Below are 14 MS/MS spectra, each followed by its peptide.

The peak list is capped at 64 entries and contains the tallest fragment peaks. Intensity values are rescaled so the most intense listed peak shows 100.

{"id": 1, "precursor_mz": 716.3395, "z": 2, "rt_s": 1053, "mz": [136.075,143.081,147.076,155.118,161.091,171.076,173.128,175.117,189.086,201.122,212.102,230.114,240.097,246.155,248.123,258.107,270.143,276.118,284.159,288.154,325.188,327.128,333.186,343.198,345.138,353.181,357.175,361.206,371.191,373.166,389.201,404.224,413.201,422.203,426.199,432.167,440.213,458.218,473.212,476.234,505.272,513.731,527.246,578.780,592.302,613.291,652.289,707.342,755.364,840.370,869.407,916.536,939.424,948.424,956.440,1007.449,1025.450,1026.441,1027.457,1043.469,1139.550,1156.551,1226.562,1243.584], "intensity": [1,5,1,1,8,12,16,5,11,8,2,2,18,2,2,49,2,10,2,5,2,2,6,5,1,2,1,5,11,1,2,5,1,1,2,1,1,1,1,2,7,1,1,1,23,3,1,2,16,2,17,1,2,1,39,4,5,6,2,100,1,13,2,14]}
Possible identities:
#1 STSISSNYSTASAR (confidence 0.99)
Theoretical neutral mass: 1430.6638 Da; Backbone bonds with an ion: 12 of 13; Organism: Caenorhabditis elegans; Neutral mass: 1430.664 Da
Peak labels: 136.075 = imm(Y) | 161.091 = a2 | 171.076 = b2-H2O | 173.128 = SI-CO internal | 175.117 = y1 | 189.086 = b2 | 201.122 = SI internal | 212.102 = ASA-H2O internal | 230.114 = ASA internal | 246.155 = y2 | 248.123 = a3 | 258.107 = b3-H2O | 270.143 = SIS-H2O internal | 276.118 = b3 | 288.154 = SIS internal | 333.186 = y3 | 361.206 = a4 | 371.191 = b4-H2O | 389.201 = b4 | 404.224 = y4 | 426.199 = y8-H2O 2+ | 458.218 = b5-H2O | 476.234 = b5 | 505.272 = y5 | 578.780 = y11 2+ | 592.302 = y6 | 613.291 = y12-H2O 2+ | 755.364 = y7 | 840.370 = b8 | 869.407 = y8 | 956.440 = y9 | 1025.450 = y10-H2O | 1026.441 = y10-NH3 | 1043.469 = y10 | 1156.551 = y11 | 1226.562 = y12-NH3 | 1243.584 = y12

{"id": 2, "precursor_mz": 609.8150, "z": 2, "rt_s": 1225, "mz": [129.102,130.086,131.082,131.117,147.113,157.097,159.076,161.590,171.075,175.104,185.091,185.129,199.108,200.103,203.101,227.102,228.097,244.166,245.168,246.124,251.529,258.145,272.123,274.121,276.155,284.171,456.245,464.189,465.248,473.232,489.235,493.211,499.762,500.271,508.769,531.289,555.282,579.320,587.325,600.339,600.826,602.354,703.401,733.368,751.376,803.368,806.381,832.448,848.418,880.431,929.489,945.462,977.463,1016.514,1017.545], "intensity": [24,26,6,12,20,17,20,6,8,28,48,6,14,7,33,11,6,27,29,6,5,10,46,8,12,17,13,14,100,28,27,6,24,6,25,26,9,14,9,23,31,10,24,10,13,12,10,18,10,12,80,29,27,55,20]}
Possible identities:
#1 TTSPETNLVEK (confidence 0.99)
Theoretical neutral mass: 1217.6139 Da; Backbone bonds with an ion: 7 of 10; Organism: Caenorhabditis elegans; Neutral mass: 1217.615 Da
Peak labels: 129.102 = y1-H2O | 130.086 = y1-NH3 | 147.113 = y1 | 175.104 = a2 | 185.091 = b2-H2O | 199.108 = PE-CO internal | 203.101 = b2 | 227.102 = PE internal | 258.145 = y2-H2O | 272.123 = b3-H2O | 276.155 = y2 | 456.245 = y8-H2O 2+ | 465.248 = y8 2+ | 499.762 = y9-H2O 2+ | 508.769 = y9 2+ | 602.354 = y5 | 703.401 = y6 | 832.448 = y7 | 929.489 = y8 | 1016.514 = y9

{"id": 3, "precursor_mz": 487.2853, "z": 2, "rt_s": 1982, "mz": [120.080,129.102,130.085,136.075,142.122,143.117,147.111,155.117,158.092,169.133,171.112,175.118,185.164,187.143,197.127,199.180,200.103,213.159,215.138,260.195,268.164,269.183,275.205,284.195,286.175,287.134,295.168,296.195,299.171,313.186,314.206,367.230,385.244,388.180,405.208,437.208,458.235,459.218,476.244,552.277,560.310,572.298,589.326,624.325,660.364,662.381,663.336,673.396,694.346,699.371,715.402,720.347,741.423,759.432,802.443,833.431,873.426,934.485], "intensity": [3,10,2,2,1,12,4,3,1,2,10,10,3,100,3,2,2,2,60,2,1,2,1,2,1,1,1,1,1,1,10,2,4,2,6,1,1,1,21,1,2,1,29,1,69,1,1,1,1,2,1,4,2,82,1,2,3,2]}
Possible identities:
#1 TLVALATER (confidence 0.99)
Theoretical neutral mass: 972.5604 Da; Backbone bonds with an ion: 6 of 8; Organism: Caenorhabditis elegans; Neutral mass: 972.556 Da
Peak labels: 143.117 = VA-CO internal | 158.092 = y1-NH3 | 171.112 = VA internal | 175.118 = y1 | 185.164 = LV-CO internal | 187.143 = a2 | 197.127 = b2-H2O | 213.159 = LV internal | 215.138 = b2 | 268.164 = LAT-H2O internal | 284.195 = LVA internal | 286.175 = LAT internal | 287.134 = y2-NH3 | 295.168 = y5 2+ | 296.195 = b3-H2O | 314.206 = b3 | 367.230 = b4-H2O | 385.244 = b4 | 388.180 = y3-NH3 | 405.208 = y3 | 458.235 = y4-H2O | 459.218 = y4-NH3 | 476.244 = y4 | 572.298 = y5-NH3 | 589.326 = y5 | 660.364 = y6 | 741.423 = y7-H2O | 759.432 = y7

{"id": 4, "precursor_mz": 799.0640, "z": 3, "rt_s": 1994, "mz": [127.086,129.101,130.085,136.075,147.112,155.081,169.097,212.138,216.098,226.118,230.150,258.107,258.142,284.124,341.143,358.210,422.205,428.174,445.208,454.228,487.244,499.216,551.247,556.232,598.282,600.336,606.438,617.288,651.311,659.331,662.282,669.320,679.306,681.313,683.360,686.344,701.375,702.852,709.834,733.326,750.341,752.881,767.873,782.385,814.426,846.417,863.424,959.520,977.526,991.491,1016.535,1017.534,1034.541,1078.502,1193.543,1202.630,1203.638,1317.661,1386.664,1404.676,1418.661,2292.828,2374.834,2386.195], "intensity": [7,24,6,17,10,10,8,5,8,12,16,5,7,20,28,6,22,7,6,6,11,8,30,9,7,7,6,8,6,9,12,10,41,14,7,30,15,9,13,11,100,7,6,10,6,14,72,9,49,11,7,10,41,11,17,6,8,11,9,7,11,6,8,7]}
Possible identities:
#1 TKIEQTYLGPADSQLAQEM(+15.99)QK (confidence 0.99)
Theoretical neutral mass: 2394.1737 Da; Backbone bonds with an ion: 14 of 20; Neutral mass: 2394.170 Da
Peak labels: 127.086 = GP-CO internal | 129.101 = y1-H2O | 130.085 = y1-NH3 | 136.075 = imm(Y) | 147.112 = y1 | 155.081 = GP internal | 169.097 = PA internal | 212.138 = b2-H2O | 216.098 = SQ internal | 226.118 = GPA internal | 230.150 = b2 | 258.107 = EQ internal | 258.142 = y2-NH3 | 284.124 = PAD internal | 341.143 = GPAD internal | 422.205 = y3 | 487.244 = y8-H2O 2+ | 499.216 = PADSQ internal | 551.247 = y4 | 600.336 = b5 | 659.331 = b12 2+ | 662.282 = y5-NH3 | 679.306 = y5 | 681.313 = y12 2+ | 683.360 = b6-H2O | 686.344 = y6-CH4SO | 701.375 = b6 | 702.852 = b13 2+ | 709.834 = y13 2+ | 733.326 = y6-NH3 | 750.341 = y6 | 814.426 = b15-H2O 2+ | 846.417 = y7-NH3 | 863.424 = y7 | 959.520 = b8-H2O | 977.526 = b8 | 991.491 = y8 | 1016.535 = b9-H2O | 1017.534 = b9-NH3 | 1034.541 = b9 | 1078.502 = y9 | 1193.543 = y10 | 1202.630 = b11 | 1203.638 = b11 iso1 | 1317.661 = b12 | 1386.664 = b13-H2O | 1404.676 = b13 | 1418.661 = y13

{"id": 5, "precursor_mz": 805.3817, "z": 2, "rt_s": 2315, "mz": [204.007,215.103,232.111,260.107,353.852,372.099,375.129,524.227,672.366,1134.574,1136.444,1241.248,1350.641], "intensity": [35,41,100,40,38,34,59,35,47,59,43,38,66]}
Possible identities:
#1 C(+57.02)VDTGEYLGEPLTR (confidence 0.90)
Theoretical neutral mass: 1608.7454 Da; Backbone bonds with an ion: 4 of 13; Organism: Caenorhabditis elegans; Neutral mass: 1608.749 Da
Peak labels: 215.103 = VD internal | 232.111 = a2 | 260.107 = b2 | 375.129 = b3 | 672.366 = y6 | 1134.574 = y10 | 1350.641 = y12

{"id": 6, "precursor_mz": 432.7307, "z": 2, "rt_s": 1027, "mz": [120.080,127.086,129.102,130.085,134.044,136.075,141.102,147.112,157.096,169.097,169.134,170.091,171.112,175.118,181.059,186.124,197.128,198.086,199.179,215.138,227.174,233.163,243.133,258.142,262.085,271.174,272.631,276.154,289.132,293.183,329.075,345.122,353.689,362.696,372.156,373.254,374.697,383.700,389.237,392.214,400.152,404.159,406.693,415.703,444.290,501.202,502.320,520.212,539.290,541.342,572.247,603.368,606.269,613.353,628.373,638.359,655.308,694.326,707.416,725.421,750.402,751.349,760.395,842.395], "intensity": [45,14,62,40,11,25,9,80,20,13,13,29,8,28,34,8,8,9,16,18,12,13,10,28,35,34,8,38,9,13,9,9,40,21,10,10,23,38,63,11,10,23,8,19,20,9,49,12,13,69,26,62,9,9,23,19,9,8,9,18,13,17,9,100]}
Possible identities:
#1 NM(+15.99)TILEK (confidence 0.90)
Theoretical neutral mass: 863.4423 Da; Backbone bonds with an ion: 6 of 6; Organism: Caenorhabditis elegans; Neutral mass: 863.447 Da
Peak labels: 129.102 = y1-H2O | 130.085 = y1-NH3 | 147.112 = y1 | 198.086 = b2-CH4SO | 258.142 = y2-H2O | 262.085 = b2 | 276.154 = y2 | 293.183 = y5-H2O 2+ | 345.122 = b3-H2O | 389.237 = y3 | 502.320 = y4 | 603.368 = y5 | 750.402 = y6

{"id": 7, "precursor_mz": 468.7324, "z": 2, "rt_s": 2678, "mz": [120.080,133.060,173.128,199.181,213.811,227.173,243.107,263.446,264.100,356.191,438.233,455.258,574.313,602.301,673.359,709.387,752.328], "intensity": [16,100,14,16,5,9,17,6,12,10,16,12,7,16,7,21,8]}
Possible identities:
#1 QNIVFAMN (confidence 0.99)
Theoretical neutral mass: 935.4535 Da; Backbone bonds with an ion: 5 of 7; Organism: Caenorhabditis elegans; Neutral mass: 935.450 Da
Peak labels: 120.080 = imm(F) | 133.060 = y1 | 243.107 = b2 | 264.100 = y2 | 356.191 = b3 | 438.233 = b4-NH3 | 455.258 = b4 | 673.359 = b6

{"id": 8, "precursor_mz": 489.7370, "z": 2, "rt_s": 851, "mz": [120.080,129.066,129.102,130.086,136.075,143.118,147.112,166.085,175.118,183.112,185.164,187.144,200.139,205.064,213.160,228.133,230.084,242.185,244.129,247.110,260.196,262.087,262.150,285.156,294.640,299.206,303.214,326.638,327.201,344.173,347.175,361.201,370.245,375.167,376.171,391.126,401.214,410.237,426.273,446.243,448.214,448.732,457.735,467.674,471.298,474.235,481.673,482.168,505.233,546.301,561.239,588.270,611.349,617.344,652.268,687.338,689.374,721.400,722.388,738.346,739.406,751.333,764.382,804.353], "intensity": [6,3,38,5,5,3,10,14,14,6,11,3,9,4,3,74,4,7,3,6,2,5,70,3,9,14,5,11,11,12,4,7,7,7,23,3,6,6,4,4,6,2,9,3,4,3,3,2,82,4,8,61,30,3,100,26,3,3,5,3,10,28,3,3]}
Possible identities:
#1 GGLVM(+15.99)GADSR (confidence 0.99)
Theoretical neutral mass: 977.4600 Da; Backbone bonds with an ion: 6 of 9; Organism: Caenorhabditis elegans; Neutral mass: 977.459 Da
Peak labels: 129.066 = GA internal | 175.118 = y1 | 185.164 = LV-CO internal | 200.139 = a3 | 205.064 = M(+15.99)G internal | 213.160 = LV internal | 228.133 = b3 | 247.110 = VM(+15.99) internal | 262.150 = y2 | 294.640 = y6-CH4SO 2+ | 299.206 = a4 | 326.638 = y6 2+ | 327.201 = b4 | 344.173 = y7-CH4SO 2+ | 375.167 = VM(+15.99)GA internal | 376.171 = y7 2+ | 391.126 = M(+15.99)GAD internal | 410.237 = b5-CH4SO | 446.243 = a5 | 448.214 = y4 | 457.735 = precursor-CH4SO 2+ | 474.235 = b5 | 505.233 = y5 | 588.270 = y6-CH4SO | 652.268 = y6 | 687.338 = y7-CH4SO | 751.333 = y7 | 804.353 = b9

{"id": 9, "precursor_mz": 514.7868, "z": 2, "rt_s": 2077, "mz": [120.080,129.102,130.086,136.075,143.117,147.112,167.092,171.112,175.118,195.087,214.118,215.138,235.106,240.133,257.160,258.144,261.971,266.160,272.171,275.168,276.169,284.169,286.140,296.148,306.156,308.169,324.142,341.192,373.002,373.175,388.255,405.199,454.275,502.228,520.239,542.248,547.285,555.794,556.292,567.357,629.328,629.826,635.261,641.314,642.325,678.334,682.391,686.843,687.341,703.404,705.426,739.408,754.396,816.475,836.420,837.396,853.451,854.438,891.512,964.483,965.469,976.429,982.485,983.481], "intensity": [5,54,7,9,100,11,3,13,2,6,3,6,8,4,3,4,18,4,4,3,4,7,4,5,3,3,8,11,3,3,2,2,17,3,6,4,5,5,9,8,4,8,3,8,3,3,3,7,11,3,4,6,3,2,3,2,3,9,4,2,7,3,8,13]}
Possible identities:
#1 HWFAVIQK (confidence 0.90)
Theoretical neutral mass: 1027.5603 Da; Backbone bonds with an ion: 6 of 7; Organism: Caenorhabditis elegans; Neutral mass: 1027.559 Da
Peak labels: 120.080 = imm(F) | 129.102 = y1-H2O | 130.086 = y1-NH3 | 147.112 = y1 | 257.160 = y2-H2O | 258.144 = y2-NH3 | 275.168 = y2 | 296.148 = a2 | 324.142 = b2 | 388.255 = y3 | 542.248 = b4 | 641.314 = b5 | 705.426 = y6 | 754.396 = b6 | 891.512 = y7

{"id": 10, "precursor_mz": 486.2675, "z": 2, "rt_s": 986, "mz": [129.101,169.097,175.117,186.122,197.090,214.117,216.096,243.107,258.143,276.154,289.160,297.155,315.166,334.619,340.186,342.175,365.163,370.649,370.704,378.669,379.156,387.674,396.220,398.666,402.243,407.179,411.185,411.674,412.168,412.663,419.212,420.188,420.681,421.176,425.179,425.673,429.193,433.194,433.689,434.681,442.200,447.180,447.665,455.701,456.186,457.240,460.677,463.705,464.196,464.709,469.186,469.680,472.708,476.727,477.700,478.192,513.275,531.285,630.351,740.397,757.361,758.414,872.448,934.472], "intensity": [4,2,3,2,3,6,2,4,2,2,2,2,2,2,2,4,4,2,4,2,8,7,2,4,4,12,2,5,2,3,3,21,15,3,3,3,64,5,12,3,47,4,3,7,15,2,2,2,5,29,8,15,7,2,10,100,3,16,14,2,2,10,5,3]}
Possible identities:
#1 VNQVEINR (confidence 0.90)
Theoretical neutral mass: 970.5196 Da; Backbone bonds with an ion: 7 of 7; Organism: Caenorhabditis elegans; Neutral mass: 970.520 Da
Peak labels: 175.117 = y1 | 186.122 = a2 | 197.090 = b2-NH3 | 214.117 = b2 | 289.160 = y2 | 342.175 = b3 | 370.704 = y6-H2O 2+ | 402.243 = y3 | 513.275 = y4-H2O | 531.285 = y4 | 630.351 = y5 | 740.397 = y6-H2O | 758.414 = y6 | 872.448 = y7

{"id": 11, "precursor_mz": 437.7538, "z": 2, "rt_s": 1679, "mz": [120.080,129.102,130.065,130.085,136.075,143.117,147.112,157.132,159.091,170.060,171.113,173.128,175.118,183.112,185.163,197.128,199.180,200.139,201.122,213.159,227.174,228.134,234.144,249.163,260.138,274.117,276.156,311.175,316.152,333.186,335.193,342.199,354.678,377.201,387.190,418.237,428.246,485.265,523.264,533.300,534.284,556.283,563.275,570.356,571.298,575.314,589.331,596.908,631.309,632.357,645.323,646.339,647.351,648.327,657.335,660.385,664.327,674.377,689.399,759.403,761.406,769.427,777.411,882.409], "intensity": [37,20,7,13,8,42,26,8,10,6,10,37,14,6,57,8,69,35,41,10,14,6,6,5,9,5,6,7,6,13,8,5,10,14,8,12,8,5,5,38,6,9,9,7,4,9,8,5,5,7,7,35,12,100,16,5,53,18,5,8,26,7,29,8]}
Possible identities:
#1 LLDSLASR (confidence 0.95)
Theoretical neutral mass: 873.4920 Da; Backbone bonds with an ion: 5 of 7; Organism: Caenorhabditis elegans; Neutral mass: 873.493 Da
Peak labels: 175.118 = y1 | 199.180 = a2 | 227.174 = b2 | 316.152 = y6-NH3 2+ | 333.186 = y3 | 342.199 = b3 | 533.300 = y5 | 631.309 = y6-NH3 | 648.327 = y6 | 761.406 = y7

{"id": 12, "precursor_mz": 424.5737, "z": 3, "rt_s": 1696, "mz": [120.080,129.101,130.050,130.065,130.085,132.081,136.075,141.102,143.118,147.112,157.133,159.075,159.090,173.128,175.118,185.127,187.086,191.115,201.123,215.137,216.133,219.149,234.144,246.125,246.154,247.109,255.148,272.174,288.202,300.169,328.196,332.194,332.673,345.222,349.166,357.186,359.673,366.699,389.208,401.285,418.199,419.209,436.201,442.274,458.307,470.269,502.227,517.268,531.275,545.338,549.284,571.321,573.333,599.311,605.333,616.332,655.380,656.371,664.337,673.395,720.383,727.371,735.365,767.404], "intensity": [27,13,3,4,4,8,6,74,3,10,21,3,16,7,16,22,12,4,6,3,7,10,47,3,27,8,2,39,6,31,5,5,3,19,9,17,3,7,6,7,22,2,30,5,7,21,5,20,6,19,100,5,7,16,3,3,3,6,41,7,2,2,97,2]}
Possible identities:
#1 RAELEQSLGIR (confidence 0.99)
Theoretical neutral mass: 1270.6993 Da; Backbone bonds with an ion: 8 of 10; Organism: Caenorhabditis elegans; Neutral mass: 1270.699 Da
Peak labels: 175.118 = y1 | 288.202 = y2 | 328.196 = y3-NH3 | 345.222 = y3 | 357.186 = b3 | 442.274 = a4 | 458.307 = y4 | 470.269 = b4 | 545.338 = y5 | 599.311 = b5 | 655.380 = y6-H2O | 656.371 = y6-NH3 | 673.395 = y6 | 727.371 = b6

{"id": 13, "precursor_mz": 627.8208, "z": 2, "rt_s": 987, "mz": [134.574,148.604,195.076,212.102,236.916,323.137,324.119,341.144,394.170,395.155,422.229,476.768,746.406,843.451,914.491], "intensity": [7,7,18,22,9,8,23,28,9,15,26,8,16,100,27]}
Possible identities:
#1 NPEAPPIQSSSK (confidence 0.90)
Theoretical neutral mass: 1253.6252 Da; Backbone bonds with an ion: 4 of 11; Organism: Caenorhabditis elegans; Neutral mass: 1253.627 Da
Peak labels: 195.076 = b2-NH3 | 212.102 = b2 | 323.137 = b3-H2O | 324.119 = b3-NH3 | 341.144 = b3 | 394.170 = b4-H2O | 395.155 = b4-NH3 | 422.229 = y8 2+ | 746.406 = y7 | 843.451 = y8 | 914.491 = y9

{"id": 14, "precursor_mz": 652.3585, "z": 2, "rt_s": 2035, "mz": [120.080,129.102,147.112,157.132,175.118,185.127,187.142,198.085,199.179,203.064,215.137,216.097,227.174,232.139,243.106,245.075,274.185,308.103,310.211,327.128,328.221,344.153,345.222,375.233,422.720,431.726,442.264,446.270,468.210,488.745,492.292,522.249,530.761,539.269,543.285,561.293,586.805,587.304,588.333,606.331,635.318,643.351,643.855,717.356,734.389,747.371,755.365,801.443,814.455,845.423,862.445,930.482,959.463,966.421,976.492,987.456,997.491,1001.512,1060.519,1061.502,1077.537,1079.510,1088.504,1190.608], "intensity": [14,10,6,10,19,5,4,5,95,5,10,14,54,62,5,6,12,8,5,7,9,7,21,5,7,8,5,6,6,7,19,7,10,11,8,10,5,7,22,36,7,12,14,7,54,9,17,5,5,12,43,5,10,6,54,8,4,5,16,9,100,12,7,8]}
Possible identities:
#1 LLTNQQNFIGR (confidence 0.99)
Theoretical neutral mass: 1302.7044 Da; Backbone bonds with an ion: 10 of 10; Organism: Caenorhabditis elegans; Neutral mass: 1302.702 Da
Peak labels: 120.080 = imm(F) | 175.118 = y1 | 187.142 = LT-CO internal | 198.085 = TN-H2O internal | 199.179 = a2 | 215.137 = LT internal | 216.097 = TN internal | 227.174 = b2 | 232.139 = y2 | 243.106 = NQ internal | 310.211 = b3-H2O | 328.221 = b3 | 344.153 = TNQ internal | 345.222 = y3 | 431.726 = y7 2+ | 442.264 = b4 | 488.745 = y8 2+ | 492.292 = y4 | 530.761 = y9-NH3 2+ | 539.269 = y9 2+ | 586.805 = y10-H2O 2+ | 587.304 = y10-NH3 2+ | 606.331 = y5 | 643.351 = precursor-H2O 2+ | 643.855 = precursor-H2O 2+ iso1 | 717.356 = y6-NH3 | 734.389 = y6 | 845.423 = y7-NH3 | 862.445 = y7 | 959.463 = y8-NH3 | 976.492 = y8 | 1060.519 = y9-NH3 | 1077.537 = y9 | 1190.608 = y10

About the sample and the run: The biological material was derived from Caenorhabditis elegans. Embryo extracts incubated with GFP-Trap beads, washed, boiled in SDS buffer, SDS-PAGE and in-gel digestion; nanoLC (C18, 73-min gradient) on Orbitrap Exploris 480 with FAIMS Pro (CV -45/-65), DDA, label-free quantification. Sample conditions: material: embryos; treatment: heat stress (26 °C); extract: GFP-Trap immunoprecipitation. Digested with trypsin. Instrument: Orbitrap Exploris 480 (fragmentation by HCD).